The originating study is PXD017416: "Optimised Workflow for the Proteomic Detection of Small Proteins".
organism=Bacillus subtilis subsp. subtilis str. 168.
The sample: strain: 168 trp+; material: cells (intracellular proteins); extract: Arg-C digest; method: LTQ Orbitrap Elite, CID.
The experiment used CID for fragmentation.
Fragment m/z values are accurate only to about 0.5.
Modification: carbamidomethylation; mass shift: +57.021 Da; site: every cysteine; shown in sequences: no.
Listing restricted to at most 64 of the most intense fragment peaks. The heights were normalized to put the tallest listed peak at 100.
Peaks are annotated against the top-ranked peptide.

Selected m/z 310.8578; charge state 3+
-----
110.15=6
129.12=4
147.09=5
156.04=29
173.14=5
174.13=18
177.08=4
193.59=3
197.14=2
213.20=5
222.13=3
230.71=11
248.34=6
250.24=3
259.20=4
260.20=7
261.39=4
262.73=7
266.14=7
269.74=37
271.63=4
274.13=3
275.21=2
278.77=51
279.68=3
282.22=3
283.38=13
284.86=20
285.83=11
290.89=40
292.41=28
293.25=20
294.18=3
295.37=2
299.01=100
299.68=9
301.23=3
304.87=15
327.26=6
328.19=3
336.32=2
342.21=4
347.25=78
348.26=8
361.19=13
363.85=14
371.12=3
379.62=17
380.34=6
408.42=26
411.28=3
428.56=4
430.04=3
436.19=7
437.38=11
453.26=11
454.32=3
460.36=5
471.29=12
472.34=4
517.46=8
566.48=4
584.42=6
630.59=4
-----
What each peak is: 147.09 [y1], 260.20 [y2], 347.25 [y3], 174.13 [y3++], 460.36 [y4], 230.71 [y4++], 517.46 [y5], 379.62 [y7++], 408.42 [y8++], 173.14 [b2], 301.23 [b3], 471.29 [b5], 584.42 [b6], 453.26 [b5-H2O], 304.87 [p-H2O+++], 454.32 [b5-H2O isotope], 472.34 [b5 isotope]
Candidate: DGKIGLSIK
Confidence: confident
PTMs: none | Calculated monoisotopic mass: 929.5546 Da | Precursor mass error: -3.2 ppm | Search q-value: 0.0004 | Protein match: Uncharacterized protein YabR (yabR, P37560) | Organism: Bacillus subtilis